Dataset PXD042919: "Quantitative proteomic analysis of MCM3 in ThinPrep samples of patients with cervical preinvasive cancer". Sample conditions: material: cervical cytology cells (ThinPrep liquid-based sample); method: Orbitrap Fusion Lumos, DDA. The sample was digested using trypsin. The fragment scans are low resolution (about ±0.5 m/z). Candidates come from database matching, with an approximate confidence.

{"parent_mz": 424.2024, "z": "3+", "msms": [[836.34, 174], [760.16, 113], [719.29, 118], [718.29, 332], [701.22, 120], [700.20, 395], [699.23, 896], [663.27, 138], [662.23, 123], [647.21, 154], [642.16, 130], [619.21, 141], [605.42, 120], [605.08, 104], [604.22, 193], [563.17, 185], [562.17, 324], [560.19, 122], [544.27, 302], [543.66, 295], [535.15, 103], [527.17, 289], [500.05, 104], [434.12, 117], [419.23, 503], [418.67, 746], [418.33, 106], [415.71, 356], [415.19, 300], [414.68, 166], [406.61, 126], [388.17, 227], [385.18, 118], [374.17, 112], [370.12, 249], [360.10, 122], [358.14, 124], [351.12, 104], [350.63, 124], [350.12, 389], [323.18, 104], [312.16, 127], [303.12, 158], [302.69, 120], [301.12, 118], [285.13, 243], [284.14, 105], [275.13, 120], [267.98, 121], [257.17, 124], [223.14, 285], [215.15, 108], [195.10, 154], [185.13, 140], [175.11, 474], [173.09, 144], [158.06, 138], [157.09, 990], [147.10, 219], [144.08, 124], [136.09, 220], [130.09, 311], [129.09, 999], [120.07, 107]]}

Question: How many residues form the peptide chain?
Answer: 11 residues in total.

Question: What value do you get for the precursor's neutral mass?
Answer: Subtract 1.00728 from the m/z and multiply the result by 3: 1269.585 Da.

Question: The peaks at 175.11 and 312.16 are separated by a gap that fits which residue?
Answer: The distance between the peaks is 137.05, which fits the residue mass of histidine (H), 137.06.

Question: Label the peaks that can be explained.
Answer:
ion	m/z
imm(Y)	136.09
a2 or y1-H2O	157.09
y1	175.11
b2	185.13
y2	312.16
y6++	350.12
y7++	418.67
y4	527.17
y9++	543.66
y5	642.16
y6	699.23
y6 M+1	700.20
y7	836.34

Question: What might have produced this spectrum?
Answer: AISYHGDSQHR (near certain)